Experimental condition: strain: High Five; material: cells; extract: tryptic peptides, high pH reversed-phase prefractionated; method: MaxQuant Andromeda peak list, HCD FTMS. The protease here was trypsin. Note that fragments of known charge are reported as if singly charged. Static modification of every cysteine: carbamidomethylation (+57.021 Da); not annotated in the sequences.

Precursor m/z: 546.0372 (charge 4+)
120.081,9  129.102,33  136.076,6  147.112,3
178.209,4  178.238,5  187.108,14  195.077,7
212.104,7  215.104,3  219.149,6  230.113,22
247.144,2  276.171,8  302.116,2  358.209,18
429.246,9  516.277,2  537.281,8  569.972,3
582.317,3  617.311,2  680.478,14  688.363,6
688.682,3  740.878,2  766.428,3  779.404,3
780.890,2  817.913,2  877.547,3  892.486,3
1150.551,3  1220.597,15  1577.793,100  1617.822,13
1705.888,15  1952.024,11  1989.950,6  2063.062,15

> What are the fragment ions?
147.112,y1 +K
358.209,y3 +PN
429.246,y4 +A
766.428,y7 +SHL
582.317,y10^2 +FHL
740.878,y13^2 +GEM
1577.793,y14 +P
1705.888,y15 +K
1952.024,y17 +VF
230.113,b2 +TQ
129.102,y1-H2O
780.890,y14-NH3^2
2063.062,y18-NH3
212.104,b2-H2O
219.149,internal-VF-CO
247.144,internal-VF
276.171,internal-FK
120.081,F immonium

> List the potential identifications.
#1 TQVFKPGEMFHLSHLAPNK	99%

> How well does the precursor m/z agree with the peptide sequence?
Error -0.2 ppm vs. calculated m/z 546.0373.

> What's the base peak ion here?
m/z: 1577.793 | Ion: y14 | Description: the last 14 residues (PGEMFHLSHLAPNK), charge 1+

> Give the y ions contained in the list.
y1, y3, y4, y7, y10, y13, y14, y15 and y17.

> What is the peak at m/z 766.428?
The identity of the m/z 766.428 peak is y7: the last 7 residues (SHLAPNK), charge 1+.